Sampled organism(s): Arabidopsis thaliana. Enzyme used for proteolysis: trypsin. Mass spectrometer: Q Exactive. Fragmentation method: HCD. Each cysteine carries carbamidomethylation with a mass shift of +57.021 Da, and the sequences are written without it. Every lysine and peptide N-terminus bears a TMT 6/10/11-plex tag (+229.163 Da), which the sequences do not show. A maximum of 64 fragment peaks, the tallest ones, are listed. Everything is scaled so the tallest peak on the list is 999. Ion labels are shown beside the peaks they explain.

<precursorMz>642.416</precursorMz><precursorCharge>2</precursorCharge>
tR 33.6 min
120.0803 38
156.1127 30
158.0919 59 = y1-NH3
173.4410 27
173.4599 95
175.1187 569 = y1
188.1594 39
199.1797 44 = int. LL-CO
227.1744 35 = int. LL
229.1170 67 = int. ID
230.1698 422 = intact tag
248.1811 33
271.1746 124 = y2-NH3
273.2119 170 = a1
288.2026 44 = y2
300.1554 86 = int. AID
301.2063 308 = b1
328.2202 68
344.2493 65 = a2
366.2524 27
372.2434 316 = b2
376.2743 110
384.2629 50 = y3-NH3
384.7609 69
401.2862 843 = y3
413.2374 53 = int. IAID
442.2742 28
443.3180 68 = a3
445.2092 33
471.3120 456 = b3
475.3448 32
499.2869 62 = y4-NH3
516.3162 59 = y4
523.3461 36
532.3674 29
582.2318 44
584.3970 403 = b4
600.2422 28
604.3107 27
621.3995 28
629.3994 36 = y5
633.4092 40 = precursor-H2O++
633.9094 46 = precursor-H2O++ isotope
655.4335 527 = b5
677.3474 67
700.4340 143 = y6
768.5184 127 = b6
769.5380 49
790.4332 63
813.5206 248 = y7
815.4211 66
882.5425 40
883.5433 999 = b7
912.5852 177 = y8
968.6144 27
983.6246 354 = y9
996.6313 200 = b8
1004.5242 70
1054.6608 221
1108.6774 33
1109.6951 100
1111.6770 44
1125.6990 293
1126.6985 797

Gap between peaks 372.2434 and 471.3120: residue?
It works out to 99.0686, which fits valine (V) (residue mass 99.0684).

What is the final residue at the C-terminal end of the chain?
Arginine, R.

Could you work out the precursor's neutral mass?
1282.817 Da, which is the difference m/z − 1.00728 multiplied by 2.

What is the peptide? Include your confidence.
#1 AAVIAIDLLR, almost certain

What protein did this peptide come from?
(thale cress) hypothetical protein (AT9943_LOCUS14067, A0A7G2ESL0), residues 251 to 260; it is shared, with other genes numbering 5.

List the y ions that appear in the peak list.
y1, y2, y3, y4, y5, y6, y7, y8 and y9.